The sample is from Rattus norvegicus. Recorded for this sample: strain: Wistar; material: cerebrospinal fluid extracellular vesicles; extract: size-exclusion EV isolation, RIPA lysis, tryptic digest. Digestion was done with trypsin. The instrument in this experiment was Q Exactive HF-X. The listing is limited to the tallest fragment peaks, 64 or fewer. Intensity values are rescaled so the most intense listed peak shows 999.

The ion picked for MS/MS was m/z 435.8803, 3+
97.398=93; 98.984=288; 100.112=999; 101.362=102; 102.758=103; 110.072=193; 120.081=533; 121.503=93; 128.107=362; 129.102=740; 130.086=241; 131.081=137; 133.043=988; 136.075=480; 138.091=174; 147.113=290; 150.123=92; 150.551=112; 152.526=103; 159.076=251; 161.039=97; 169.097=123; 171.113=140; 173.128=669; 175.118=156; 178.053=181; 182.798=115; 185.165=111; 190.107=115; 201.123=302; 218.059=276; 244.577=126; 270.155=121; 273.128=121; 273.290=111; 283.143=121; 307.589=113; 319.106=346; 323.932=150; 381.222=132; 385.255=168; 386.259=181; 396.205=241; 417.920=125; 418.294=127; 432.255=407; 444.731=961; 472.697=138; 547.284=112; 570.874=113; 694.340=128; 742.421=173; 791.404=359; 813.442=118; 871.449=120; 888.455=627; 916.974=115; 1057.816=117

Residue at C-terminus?
K, that is, lysine.

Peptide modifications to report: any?
Yes. Present: carbamidomethylation on C4.

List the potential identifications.
VTGC[+57.0215]PPFDERK
Confidence: confident

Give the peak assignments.
- 147.113: y1
- 432.255: y3
- 547.284: y4
- 791.404: y6
- 396.205: y6++
- 888.455: y7
- 444.731: y7++
- 201.123: b2
- 129.102: y1-H2O
- 130.086: y1-NH3
- 173.128: a2
- 319.106: int. TGC[+57.0215]
- 120.081: F immonium
- 133.043: C(cam) immonium

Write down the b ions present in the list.
b2.